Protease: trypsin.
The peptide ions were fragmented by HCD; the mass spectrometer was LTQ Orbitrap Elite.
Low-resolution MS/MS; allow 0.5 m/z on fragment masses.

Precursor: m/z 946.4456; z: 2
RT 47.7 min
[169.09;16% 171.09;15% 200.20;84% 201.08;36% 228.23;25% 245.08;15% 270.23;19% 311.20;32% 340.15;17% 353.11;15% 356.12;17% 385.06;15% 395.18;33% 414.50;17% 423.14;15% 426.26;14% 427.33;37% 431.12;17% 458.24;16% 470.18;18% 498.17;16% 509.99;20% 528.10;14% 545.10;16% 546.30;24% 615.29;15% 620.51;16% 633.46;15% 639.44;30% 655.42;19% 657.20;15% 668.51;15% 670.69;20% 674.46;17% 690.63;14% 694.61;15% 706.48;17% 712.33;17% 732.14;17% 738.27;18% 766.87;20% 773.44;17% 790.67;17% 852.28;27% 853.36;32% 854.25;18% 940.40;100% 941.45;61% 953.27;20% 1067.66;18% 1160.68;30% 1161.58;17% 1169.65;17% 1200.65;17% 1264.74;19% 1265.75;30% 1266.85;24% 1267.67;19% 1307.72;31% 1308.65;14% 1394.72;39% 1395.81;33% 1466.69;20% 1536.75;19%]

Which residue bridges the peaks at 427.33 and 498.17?
They sit 70.84 apart, and that matches alanine (A) (residue mass 71.04).

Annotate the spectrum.
a2: 200.20
b2: 228.23
b3: 356.12
y3: 395.18
b4: 427.33
b5: 498.17
y5: 639.44
y8: 940.40
y8 M+1: 941.45
y10: 1160.68
y10 M+1: 1161.58
y11: 1307.72
y11 M+1: 1308.65
y12: 1394.72
y12 M+1: 1395.81
y14: 1536.75

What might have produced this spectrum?
NIQAASFGYPGFEDTFK (confidence 0.99)

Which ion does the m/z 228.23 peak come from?
m/z 228.23 = b2; the first 2 residues (NI), charge 1+.

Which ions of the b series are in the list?
b2, b3, b4 and b5.